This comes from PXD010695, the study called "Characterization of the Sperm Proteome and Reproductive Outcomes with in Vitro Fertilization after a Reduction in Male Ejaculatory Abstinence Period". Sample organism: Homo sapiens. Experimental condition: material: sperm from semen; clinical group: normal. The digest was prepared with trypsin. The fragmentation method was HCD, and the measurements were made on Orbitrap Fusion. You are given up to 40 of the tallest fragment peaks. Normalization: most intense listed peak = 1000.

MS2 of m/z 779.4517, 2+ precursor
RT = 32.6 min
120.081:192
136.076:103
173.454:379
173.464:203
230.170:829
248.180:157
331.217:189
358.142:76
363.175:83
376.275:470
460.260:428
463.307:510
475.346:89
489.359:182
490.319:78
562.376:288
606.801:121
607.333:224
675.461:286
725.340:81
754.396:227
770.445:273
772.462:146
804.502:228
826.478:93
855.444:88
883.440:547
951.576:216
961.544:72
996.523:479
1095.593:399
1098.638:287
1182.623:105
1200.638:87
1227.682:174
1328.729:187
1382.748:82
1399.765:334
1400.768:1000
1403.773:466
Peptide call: (+229.16)-TEFFELVSK(+229.16) [very high]
Modified residues: a TMT 6/10/11-plex tag on the N-terminus and a TMT 6/10/11-plex tag on K9; Precursor mass error: +2.1 ppm; Explained intensity: 62%; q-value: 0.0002; From protein: Dual 3',5'-cyclic-AMP and -GMP phosphodiesterase 11A (PDE11A, Q9HCR9); Order not fixed by the main ion series: none
Fragment annotation:
120.081:192 <Imm-F>
136.076:103 <n/a>
173.454:379 <n/a>
173.464:203 <n/a>
230.170:829 <intact tag>
248.180:157 <n/a>
331.217:189 <b1>
358.142:76 <n/a>
363.175:83 <n/a>
376.275:470 <y1>
460.260:428 <b2>
463.307:510 <y2>
475.346:89 <n/a>
489.359:182 <n/a>
490.319:78 <n/a>
562.376:288 <y3>
606.801:121 <n/a>
607.333:224 <b3>
675.461:286 <y4>
725.340:81 <n/a>
754.396:227 <b4>
770.445:273 <p-H2O^2+>
772.462:146 <n/a>
804.502:228 <y5>
826.478:93 <n/a>
855.444:88 <a5>
883.440:547 <b5>
951.576:216 <y6>
961.544:72 <n/a>
996.523:479 <b6>
1095.593:399 <b7>
1098.638:287 <y7>
1182.623:105 <b8>
1200.638:87 <n/a>
1227.682:174 <y8>
1328.729:187 <n/a>
1382.748:82 <n/a>
1399.765:334 <n/a>
1400.768:1000 <n/a>
1403.773:466 <n/a>